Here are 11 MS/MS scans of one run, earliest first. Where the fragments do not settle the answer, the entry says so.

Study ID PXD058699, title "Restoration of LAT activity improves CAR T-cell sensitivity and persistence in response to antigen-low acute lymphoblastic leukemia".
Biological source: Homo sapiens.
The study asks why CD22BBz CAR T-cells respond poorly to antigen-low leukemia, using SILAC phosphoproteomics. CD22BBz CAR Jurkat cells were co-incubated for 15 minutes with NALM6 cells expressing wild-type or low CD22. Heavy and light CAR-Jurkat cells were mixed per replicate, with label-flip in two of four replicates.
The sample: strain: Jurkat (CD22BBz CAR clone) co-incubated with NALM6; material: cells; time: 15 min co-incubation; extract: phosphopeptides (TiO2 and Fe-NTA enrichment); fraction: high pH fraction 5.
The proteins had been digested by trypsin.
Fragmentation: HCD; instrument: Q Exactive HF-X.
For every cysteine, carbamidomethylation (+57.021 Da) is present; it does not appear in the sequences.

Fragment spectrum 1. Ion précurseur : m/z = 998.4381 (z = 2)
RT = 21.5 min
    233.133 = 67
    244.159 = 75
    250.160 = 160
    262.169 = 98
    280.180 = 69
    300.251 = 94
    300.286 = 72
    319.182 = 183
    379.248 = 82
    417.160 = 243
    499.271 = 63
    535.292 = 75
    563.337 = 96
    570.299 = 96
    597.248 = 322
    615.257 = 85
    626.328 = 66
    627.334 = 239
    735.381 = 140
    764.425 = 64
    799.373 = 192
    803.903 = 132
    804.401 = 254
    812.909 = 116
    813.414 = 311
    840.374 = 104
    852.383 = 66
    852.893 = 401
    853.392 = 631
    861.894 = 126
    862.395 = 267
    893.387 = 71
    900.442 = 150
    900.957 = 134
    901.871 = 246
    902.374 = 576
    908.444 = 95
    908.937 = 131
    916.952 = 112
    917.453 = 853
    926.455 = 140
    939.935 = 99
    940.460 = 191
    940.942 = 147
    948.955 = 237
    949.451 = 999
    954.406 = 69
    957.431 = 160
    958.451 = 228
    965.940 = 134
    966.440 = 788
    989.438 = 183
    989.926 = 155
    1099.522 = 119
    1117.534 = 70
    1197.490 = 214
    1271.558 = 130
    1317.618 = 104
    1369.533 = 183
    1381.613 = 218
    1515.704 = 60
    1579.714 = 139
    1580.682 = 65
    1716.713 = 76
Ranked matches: {"SR(+6)S(ph)PTPQNQDGDTM(ox)VEK(+4)": "firm"}
Chemical formula: C69[13C]6H121[2H]4N24O35PS | Calculated mass: 1994.8650 Da | Cleavages seen: 9 of 16
Ions assigned:
b2-NH3: 233.133
b2: 250.160
y2-H2O: 262.169
y2: 280.180
b3-H3PO4: 319.182
y3: 379.248
b3: 417.160
b5-H2O: 597.248
b5: 615.257
y5: 627.334
y7-CH4SO: 735.381
y7: 799.373
b7: 840.374
parent-H3PO4²⁺: 949.451
b8: 954.406
parent-CH4SO²⁺: 966.440
parent-H2O²⁺: 989.438
parent-NH3²⁺: 989.926
b10-H3PO4: 1099.522
b10: 1197.490
b12-H3PO4: 1271.558
y12-CH4SO: 1317.618
b12: 1369.533
y12: 1381.613
y14: 1579.714
b15: 1716.713

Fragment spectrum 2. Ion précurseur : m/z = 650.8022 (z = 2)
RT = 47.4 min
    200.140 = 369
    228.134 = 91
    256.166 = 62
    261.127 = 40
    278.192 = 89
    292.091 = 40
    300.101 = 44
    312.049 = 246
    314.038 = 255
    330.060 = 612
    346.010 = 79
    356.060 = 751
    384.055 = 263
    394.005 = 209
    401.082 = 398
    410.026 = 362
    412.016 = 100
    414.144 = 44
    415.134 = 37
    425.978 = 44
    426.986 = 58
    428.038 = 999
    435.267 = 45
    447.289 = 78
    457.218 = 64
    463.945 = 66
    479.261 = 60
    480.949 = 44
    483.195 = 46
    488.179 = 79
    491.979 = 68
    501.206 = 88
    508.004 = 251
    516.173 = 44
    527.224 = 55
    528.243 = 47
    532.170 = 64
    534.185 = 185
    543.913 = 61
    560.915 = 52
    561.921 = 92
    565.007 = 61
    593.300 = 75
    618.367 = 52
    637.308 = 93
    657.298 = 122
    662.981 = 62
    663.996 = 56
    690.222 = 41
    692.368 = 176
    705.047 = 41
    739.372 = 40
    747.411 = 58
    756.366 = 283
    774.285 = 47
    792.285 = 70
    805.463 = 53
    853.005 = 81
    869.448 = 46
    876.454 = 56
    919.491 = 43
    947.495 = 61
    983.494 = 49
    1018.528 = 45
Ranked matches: {"EGMNIVEAM(ox)ER(+6)": "good"}
Chemical formula: C45[13C]6H87N15O20S2 | Calculated mass: 1299.5895 Da | Cleavages seen: 5 of 10
Ions assigned:
b3-H2O: 300.101
b4-H2O: 414.144
y3: 457.218
b5-H2O: 527.224
y5-CH4SO: 593.300
y5: 657.298
y6-CH4SO: 692.368
y6: 756.366
y7: 869.448
y8-CH4SO: 919.491
y8: 983.494

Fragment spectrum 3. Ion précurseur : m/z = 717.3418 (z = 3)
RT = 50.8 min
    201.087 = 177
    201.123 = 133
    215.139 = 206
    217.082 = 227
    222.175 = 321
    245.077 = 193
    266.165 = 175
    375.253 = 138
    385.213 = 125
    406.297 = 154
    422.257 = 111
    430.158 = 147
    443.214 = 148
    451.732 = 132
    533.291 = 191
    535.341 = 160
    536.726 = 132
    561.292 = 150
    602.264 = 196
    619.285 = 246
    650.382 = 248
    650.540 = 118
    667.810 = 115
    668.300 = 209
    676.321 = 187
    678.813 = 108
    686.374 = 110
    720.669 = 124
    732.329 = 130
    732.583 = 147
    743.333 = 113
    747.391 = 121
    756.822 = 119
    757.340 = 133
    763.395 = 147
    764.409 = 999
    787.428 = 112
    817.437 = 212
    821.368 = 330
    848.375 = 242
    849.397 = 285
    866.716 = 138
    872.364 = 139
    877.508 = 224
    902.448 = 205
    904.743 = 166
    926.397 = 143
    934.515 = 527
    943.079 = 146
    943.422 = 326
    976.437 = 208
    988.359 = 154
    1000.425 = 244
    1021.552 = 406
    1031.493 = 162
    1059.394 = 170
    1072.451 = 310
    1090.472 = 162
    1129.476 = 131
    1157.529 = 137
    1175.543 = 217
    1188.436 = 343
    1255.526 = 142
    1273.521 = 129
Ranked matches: {"K(+4)ELS(ph)QNTDESGLNDEAIAK(+4)": "good", "K(+4)ELSQNT(ph)DESGLNDEAIAK(+4)": "speculative"}
Chemical formula: C84H133[2H]8N24O39P | Calculated mass: 2149.0028 Da | Cleavages seen: 9 of 18
Ions assigned (first sequence):
y2: 222.175
b3: 375.253
y4: 406.297
int(NDEA): 430.158
b8-H3PO4²⁺: 451.732
y5: 535.341
b6-H3PO4: 686.374
y7-NH3: 747.391
y7: 764.409
b7-H3PO4: 787.428
y8: 877.508
b8-H3PO4: 902.448
y9: 934.515
b8: 1000.425
y10: 1021.552
b9-H3PO4: 1031.493
b9: 1129.476
b11-H3PO4: 1175.543
b11-H2O: 1255.526
b11: 1273.521

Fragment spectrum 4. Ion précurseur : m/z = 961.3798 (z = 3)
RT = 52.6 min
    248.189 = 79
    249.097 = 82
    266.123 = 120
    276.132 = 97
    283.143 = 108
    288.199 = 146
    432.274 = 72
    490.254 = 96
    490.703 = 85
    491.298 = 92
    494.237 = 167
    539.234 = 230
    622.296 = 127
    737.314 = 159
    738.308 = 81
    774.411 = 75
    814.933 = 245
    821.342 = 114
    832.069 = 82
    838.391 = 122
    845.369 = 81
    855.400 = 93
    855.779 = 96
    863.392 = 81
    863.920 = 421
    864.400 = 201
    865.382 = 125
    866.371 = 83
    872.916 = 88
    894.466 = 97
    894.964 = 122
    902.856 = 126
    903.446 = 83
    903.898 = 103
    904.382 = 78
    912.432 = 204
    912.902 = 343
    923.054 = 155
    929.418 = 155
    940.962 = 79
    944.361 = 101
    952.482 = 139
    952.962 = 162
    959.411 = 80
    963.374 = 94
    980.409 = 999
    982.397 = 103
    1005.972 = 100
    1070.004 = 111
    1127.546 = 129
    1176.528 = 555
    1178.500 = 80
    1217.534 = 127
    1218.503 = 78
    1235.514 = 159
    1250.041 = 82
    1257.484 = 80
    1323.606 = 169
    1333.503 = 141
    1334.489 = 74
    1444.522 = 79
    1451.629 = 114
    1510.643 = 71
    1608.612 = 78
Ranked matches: {"HQEVQDQDPVFQGS(ph)DSS(ph)GYQSDHK(+4)": "speculative", "HQEVQDQDPVFQGSDS(ph)S(ph)GYQSDHK(+4)": "speculative", "HQEVQDQDPVFQGS(ph)DS(ph)SGYQSDHK(+4)": "speculative"}
Ions assigned (first sequence):
b2-NH3: 249.097
b2: 266.123
y2: 288.199
y4: 490.254
b8²⁺: 490.703
b4: 494.237
b9²⁺: 539.234
b5: 622.296
b6: 737.314
y7: 838.391
b7: 865.382
b8-NH3: 963.374
b8: 980.409
b10: 1176.528
b11: 1323.606
y12-H3PO4: 1333.503
b12: 1451.629
y14-H3PO4: 1608.612

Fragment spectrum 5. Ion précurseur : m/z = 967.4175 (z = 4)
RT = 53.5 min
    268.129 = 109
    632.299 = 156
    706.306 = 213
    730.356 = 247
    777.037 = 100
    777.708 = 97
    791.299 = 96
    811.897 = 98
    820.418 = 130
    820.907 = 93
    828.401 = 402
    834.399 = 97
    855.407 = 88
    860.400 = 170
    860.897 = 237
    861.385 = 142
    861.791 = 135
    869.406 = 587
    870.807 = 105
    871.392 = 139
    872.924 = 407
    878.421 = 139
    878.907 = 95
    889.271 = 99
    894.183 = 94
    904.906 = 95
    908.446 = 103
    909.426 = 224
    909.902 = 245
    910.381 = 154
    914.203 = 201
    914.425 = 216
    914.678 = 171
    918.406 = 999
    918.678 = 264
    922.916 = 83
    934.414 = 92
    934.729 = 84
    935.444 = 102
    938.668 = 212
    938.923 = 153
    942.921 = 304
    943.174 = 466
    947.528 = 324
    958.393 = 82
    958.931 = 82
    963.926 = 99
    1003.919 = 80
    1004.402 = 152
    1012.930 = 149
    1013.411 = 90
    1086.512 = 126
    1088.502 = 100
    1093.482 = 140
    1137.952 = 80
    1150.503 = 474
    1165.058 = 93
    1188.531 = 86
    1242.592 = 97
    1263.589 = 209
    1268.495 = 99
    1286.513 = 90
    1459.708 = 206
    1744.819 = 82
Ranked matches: {"KTSIKS(ph)HMS(ph)GS(ph)PGPGGSNTAPSTPVIGGSDKPGM(ox)EEK": "speculative", "KTS(ph)IKSHMS(ph)GS(ph)PGPGGSNTAPSTPVIGGSDKPGM(ox)EEK": "speculative", "KTS(ph)IKS(ph)HMSGS(ph)PGPGGSNTAPSTPVIGGSDKPGM(ox)EEK": "speculative", "KT(ph)SIKSHMS(ph)GS(ph)PGPGGSNTAPSTPVIGGSDKPGM(ox)EEK": "speculative"}
Ions assigned (first sequence):
y12²⁺: 632.299
y6: 706.306
y14²⁺: 730.356
y24³⁺: 777.037
y26³⁺: 828.401
y7: 834.399
y17²⁺: 872.924
y18²⁺: 908.446
parent-H3PO4⁴⁺: 942.921
parent-H3PO4⁴⁺ 13C: 943.174
y11-CH4SO: 1086.512
y10: 1093.482
y11: 1150.503
y24²⁺: 1165.058
y12: 1263.589
b11-H3PO4: 1286.513
y14: 1459.708

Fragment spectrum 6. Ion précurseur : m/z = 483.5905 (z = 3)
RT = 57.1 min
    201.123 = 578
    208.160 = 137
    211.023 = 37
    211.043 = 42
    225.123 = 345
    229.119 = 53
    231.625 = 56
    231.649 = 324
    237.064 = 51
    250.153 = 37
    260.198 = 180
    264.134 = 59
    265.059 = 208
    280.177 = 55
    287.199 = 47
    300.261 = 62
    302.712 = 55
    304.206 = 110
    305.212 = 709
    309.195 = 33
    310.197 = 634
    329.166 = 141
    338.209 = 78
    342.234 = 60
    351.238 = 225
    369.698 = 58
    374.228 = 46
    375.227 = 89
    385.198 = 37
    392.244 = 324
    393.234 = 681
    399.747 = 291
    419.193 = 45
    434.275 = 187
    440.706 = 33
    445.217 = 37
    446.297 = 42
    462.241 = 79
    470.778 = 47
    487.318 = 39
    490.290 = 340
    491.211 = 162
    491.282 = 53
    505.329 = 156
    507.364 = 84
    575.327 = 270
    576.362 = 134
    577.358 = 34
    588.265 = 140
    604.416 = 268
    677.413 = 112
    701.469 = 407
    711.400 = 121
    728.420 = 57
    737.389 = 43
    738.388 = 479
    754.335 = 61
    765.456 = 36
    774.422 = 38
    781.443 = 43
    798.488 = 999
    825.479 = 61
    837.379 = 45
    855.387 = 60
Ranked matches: {"R(+6)FT(ph)PPSTALSPGK(+4)": "firm"}
Chemical formula: C55[13C]6H96[2H]4N17O21P | Calculated mass: 1447.7470 Da | Cleavages seen: 9 of 12
Ions assigned:
y2: 208.160
y6-NH3²⁺: 280.177
y3-H2O: 287.199
y3: 305.212
b2: 310.197
y4: 392.244
b3-H3PO4: 393.234
y10-H2O²⁺: 470.778
y5-H2O: 487.318
b4-H3PO4: 490.290
b3: 491.211
y5: 505.329
y6: 576.362
b4: 588.265
y7: 677.413
b6-H2O: 754.335
b7-H2O: 855.387

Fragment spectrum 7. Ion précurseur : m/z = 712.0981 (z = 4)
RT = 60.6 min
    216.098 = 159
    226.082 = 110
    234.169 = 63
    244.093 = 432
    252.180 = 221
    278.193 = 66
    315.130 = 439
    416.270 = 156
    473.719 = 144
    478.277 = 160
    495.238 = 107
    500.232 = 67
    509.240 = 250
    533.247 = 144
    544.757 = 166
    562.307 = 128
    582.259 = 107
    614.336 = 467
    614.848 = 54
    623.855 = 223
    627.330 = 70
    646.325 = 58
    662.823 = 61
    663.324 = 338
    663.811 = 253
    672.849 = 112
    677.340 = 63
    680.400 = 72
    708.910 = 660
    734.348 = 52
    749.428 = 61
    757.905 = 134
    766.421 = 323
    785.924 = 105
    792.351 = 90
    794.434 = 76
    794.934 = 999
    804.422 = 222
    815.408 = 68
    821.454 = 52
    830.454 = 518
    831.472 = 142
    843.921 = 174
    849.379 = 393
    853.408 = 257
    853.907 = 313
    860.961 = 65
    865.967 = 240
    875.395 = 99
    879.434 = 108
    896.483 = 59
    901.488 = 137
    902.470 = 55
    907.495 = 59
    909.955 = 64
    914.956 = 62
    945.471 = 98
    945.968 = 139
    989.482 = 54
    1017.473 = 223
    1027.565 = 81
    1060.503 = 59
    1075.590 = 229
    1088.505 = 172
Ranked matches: {"DGGGVR(+6)DEGPAAAGDGLGR(+6)PLGPTPSQS(ph)R(+6)": "tentative", "DGGGVR(+6)DEGPAAAGDGLGR(+6)PLGPTPS(ph)QSR(+6)": "speculative", "DGGGVR(+6)DEGPAAAGDGLGR(+6)PLGPT(ph)PSQSR(+6)": "speculative"}
Ions assigned (first sequence):
int(SQ): 216.098
int(AGD): 244.093
int(AAGD): 315.130
b10²⁺: 473.719
b11-H2O²⁺: 500.232
b11²⁺: 509.240
b12²⁺: 544.757
y5-H3PO4: 562.307
y12-H3PO4²⁺: 623.855
b7: 663.324
y12²⁺: 672.849
y13-H3PO4²⁺: 680.400
y14-H3PO4²⁺: 708.910
y14²⁺: 757.905
y15-H3PO4²⁺: 766.421
b8: 792.351
y16-H3PO4²⁺: 794.934
y15²⁺: 815.408
y17-H3PO4²⁺: 830.454
y16²⁺: 843.921
b9: 849.379
y18-H3PO4²⁺: 865.967
y17²⁺: 879.434
y19-H3PO4²⁺: 901.488
y18²⁺: 914.956
b11: 1017.473
y10-H3PO4: 1027.565
b12: 1088.505

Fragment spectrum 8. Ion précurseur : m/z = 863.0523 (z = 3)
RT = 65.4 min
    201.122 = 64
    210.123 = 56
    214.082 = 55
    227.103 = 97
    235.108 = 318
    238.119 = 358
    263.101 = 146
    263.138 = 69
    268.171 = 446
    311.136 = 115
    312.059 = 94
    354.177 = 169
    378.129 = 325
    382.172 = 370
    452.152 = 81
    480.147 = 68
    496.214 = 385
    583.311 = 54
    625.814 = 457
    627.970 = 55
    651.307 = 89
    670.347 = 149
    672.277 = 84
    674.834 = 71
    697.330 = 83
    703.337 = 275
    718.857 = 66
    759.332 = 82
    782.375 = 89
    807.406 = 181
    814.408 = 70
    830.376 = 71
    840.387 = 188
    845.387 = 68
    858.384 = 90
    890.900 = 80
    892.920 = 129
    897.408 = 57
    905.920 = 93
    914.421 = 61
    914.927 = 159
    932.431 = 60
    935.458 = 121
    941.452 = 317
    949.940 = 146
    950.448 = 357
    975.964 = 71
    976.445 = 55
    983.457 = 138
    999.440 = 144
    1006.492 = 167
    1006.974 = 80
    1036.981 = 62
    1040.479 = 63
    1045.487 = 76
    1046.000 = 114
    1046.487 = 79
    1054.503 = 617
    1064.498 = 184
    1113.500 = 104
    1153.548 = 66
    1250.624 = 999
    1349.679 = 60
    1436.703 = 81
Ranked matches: {"SGS(ph)PAPETTNESVPFAQHSSLDSR(+6)": "fair", "S(ph)GSPAPETTNESVPFAQHSSLDSR(+6)": "speculative"}
Ions assigned (first sequence):
int(SL): 201.122
b3-H3PO4: 214.082
int(PE): 227.103
y2: 268.171
b4-H3PO4: 311.136
b3: 312.059
b5-H3PO4: 382.172
a5: 452.152
b5: 480.147
y5: 583.311
y11²⁺: 625.814
y6: 670.347
int(PETTNE): 672.277
y13²⁺: 718.857
y7: 807.406
parent-H3PO4³⁺: 830.376
y17-H2O²⁺: 932.431
y8: 935.458
y17²⁺: 941.452
y9: 1006.492
y19-H2O²⁺: 1045.487
y19-NH3²⁺: 1046.000
y19²⁺: 1054.503
y10: 1153.548
y11: 1250.624
y12: 1349.679
y13: 1436.703

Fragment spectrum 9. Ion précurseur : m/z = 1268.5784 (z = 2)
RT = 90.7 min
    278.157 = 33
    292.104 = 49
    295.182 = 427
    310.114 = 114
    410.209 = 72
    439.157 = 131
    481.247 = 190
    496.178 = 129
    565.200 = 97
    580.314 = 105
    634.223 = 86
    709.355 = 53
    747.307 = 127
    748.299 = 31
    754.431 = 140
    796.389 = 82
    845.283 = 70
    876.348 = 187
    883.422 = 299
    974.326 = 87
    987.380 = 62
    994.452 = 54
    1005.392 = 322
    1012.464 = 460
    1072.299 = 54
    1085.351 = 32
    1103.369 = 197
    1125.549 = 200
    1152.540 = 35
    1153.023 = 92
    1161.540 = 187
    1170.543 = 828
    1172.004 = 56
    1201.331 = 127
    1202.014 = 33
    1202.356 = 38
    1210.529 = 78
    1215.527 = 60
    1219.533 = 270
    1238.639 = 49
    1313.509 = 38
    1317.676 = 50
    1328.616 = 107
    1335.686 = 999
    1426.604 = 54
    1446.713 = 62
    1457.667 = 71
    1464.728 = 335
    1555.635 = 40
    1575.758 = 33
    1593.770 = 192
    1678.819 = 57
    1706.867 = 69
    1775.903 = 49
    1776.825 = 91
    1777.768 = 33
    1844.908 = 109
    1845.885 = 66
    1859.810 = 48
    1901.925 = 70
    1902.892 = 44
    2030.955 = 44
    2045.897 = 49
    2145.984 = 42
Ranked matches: {"TPPDTTFPEPTCLSAS(ph)PPNAPPR(+6)": "speculative"}
Ions assigned:
y7: 754.431
b13: 1457.667
y16-H3PO4: 1678.819
y16: 1776.825

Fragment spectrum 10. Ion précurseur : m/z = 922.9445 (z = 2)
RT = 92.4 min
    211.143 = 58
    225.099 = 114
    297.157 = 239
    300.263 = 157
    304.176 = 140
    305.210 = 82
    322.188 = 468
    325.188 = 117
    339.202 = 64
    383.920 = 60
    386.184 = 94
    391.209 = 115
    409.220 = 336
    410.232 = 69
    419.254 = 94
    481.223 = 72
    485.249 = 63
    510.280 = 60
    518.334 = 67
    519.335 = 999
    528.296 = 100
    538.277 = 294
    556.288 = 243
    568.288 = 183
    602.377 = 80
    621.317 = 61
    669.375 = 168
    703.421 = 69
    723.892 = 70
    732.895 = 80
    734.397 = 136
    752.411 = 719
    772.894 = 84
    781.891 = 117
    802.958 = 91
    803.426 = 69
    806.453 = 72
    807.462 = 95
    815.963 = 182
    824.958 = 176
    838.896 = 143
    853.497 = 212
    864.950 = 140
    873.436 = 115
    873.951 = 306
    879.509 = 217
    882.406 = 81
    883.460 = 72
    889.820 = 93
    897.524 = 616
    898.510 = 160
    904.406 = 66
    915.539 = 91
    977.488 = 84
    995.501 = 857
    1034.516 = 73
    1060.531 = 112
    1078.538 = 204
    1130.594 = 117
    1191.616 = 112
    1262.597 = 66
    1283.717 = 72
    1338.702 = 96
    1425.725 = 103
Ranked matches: {"ALHSFIT(ph)PPTT(ph)PQLR(+6)": "good", "ALHSFIT(ph)PPT(ph)TPQLR(+6)": "speculative"}
Chemical formula: C71[13C]6H125N21O27P2 | Calculated mass: 1843.8730 Da | Cleavages seen: 6 of 14
Ions assigned (first sequence):
int(HS): 225.099
b3-H2O: 304.176
b3: 322.188
int(PQL): 339.202
b4-H2O: 391.209
b4: 409.220
int(LHSF): 485.249
y4: 519.335
a5: 528.296
b5-H2O: 538.277
b5: 556.288
y5-H3PO4: 602.377
b6: 669.375
y6-H3PO4: 703.421
b7-H3PO4: 752.411
y13-H3PO4²⁺: 781.891
parent-H3PO4²⁺: 873.951
y8-H3PO4: 897.524
y8-H2O: 977.488
y8: 995.501
y9-H3PO4: 1078.538
y10-H3PO4: 1191.616
y11-H3PO4: 1338.702
y12-H3PO4: 1425.725

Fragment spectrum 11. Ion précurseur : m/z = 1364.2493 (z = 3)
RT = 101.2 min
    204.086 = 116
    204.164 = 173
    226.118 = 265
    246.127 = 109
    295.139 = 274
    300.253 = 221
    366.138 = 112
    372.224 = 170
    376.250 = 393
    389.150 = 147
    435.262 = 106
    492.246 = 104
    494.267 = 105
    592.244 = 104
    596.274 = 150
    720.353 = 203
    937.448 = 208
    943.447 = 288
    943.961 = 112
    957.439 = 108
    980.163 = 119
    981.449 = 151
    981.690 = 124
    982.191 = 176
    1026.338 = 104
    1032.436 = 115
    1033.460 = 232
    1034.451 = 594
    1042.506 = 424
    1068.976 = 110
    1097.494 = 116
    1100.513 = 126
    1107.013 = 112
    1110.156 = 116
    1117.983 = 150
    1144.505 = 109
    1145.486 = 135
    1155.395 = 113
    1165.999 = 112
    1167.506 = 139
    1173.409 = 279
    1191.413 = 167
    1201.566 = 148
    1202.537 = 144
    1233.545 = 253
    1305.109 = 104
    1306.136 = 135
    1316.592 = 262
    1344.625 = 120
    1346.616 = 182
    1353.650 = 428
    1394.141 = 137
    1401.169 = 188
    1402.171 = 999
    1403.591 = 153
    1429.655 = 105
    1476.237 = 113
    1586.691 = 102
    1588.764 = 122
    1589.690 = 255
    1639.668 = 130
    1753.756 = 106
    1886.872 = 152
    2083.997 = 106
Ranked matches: {"GQNGDDSS(ph)AGGDFPPPAEVEPTPEAELLAQPCHDSEASK(+4)": "tentative", "GQNGDDS(ph)SAGGDFPPPAEVEPTPEAELLAQPCHDSEASK(+4)": "tentative"}
Ions assigned (first sequence):
int(PPPAE): 492.246
y17²⁺: 943.447
y9: 1034.451
y19²⁺: 1042.506
y20²⁺: 1107.013
y10-H2O: 1144.505
y10-NH3: 1145.486
y11: 1233.545
y24²⁺: 1305.109
y25-H2O²⁺: 1344.625
y12: 1346.616
y25²⁺: 1353.650
y26²⁺: 1402.171
y14: 1588.764
y19: 2083.997